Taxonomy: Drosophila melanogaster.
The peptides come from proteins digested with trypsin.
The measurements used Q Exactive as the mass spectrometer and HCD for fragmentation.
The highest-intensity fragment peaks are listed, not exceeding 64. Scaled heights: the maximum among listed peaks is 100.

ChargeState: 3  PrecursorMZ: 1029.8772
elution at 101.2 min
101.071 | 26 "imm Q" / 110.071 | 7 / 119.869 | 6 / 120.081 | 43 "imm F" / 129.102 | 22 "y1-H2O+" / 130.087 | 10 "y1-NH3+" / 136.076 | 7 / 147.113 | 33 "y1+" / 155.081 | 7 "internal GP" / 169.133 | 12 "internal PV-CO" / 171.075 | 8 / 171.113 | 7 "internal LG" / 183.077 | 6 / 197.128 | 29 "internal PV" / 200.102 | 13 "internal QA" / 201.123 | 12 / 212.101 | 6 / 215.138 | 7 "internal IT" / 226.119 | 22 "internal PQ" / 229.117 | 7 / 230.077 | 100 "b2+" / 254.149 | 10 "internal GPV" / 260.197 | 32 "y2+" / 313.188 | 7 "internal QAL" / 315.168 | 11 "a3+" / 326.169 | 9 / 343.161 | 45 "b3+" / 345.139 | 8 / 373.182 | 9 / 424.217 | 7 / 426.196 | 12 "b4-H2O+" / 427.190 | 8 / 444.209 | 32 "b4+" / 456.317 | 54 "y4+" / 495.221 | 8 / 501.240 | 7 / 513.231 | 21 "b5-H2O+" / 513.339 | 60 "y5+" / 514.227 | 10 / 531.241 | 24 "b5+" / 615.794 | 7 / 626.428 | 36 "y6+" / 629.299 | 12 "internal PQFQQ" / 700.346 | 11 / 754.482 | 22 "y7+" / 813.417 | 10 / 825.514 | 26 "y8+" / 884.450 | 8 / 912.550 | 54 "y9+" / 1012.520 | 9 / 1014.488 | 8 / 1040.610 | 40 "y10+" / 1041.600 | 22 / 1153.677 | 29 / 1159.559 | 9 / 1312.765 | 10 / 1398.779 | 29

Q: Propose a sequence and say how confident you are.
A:
  DNITSPQFQQALAQFSSALQSAQLGPVIK (almost certain)

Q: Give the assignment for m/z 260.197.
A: You are looking at y2+ at m/z 260.197, which corresponds to the last 2 residues (IK), charge 1+.

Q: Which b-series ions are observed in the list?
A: b2, b3, b4 and b5.

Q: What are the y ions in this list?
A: y1, y2, y4, y5, y6, y7, y8, y9 and y10.